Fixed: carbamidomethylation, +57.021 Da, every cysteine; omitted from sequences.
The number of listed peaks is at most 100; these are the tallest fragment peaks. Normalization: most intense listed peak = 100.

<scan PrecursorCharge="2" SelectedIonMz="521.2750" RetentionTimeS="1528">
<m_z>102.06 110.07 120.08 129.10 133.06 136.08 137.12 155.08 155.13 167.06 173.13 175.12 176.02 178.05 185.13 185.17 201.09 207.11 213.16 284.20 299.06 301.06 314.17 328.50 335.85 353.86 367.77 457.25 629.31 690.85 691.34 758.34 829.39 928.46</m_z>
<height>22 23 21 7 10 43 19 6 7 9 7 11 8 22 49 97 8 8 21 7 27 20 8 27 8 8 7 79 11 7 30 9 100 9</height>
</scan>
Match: IVAECNAVR[Label:13C(6)15N(4)]
Posterior probability: 0.99
Modified residues: a heavy SILAC label on R9
Calculated monoisotopic mass: 1040.5312 Da
Matched intensity: 44%
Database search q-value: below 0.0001
Residues whose order the peaks leave open: C5-A7
Peak annotations: y1 = 185.13 | y5 = 629.31 | y7 = 829.39 | y8 = 928.46 | b2 = 213.16 | b3 = 284.20 | b7 = 758.34 | a2 = 185.17 | internal-AE = 201.09 | imm E = 102.06

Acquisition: Conditions of this sample: organism: Homo sapiens; hepatitis C virus; strain: Huh7.5; material: cell lysate streptavidin pull-down; extract: biotinylated proteins, streptavidin enrichment, in-gel trypsin digest. Proteins were subjected to digestion with trypsin. Instrument and fragmentation method: Q Exactive, HCD.